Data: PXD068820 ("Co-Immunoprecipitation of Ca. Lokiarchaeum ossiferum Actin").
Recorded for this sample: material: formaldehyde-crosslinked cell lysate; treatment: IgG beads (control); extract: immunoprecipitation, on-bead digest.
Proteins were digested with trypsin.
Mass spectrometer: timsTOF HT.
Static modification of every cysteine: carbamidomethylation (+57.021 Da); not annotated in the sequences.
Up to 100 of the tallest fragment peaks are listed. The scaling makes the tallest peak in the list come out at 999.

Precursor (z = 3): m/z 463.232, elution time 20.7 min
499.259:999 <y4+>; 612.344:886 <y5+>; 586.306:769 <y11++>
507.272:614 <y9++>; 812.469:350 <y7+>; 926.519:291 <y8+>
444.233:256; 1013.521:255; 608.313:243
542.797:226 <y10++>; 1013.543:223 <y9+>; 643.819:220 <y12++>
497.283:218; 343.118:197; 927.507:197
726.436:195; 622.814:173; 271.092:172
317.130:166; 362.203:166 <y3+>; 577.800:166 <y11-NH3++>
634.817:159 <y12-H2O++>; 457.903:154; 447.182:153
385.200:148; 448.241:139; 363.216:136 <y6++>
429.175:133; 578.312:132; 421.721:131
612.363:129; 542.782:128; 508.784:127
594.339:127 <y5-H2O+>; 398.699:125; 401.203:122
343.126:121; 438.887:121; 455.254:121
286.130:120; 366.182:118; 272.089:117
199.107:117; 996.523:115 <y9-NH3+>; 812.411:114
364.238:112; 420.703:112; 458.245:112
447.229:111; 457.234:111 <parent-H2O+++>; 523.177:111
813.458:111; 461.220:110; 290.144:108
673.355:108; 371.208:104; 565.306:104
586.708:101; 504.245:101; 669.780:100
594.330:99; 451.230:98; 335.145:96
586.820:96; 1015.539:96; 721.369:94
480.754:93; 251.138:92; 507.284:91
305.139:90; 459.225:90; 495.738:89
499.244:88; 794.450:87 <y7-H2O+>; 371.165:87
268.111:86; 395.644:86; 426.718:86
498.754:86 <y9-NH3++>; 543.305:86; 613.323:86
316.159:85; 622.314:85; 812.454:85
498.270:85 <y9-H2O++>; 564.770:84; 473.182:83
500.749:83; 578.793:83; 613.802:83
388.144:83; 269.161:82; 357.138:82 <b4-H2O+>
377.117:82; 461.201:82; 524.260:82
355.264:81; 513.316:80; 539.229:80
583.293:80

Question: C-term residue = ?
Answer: Lysine (K).

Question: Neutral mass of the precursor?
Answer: It comes to 1386.674 Da, via (m/z − 1.00728) × 3.

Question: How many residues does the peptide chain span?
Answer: 13 residues in total.

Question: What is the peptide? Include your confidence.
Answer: TDSASNSILHSQK
P(correct): 0.99
Close rivals: none found

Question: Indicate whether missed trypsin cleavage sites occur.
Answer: There are none.

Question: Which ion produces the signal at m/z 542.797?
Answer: m/z 542.797 is labelled y10++, which refers to the last 10 residues (ASNSILHSQK), charge 2+.

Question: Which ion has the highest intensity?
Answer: The m/z 499.259 peak is y4+, meaning the last 4 residues (HSQK), charge 1+.

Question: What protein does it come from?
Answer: Formate dehydrogenase subunit beta (NEF87_000179, A0ABY6HMU2), residues 65 to 77.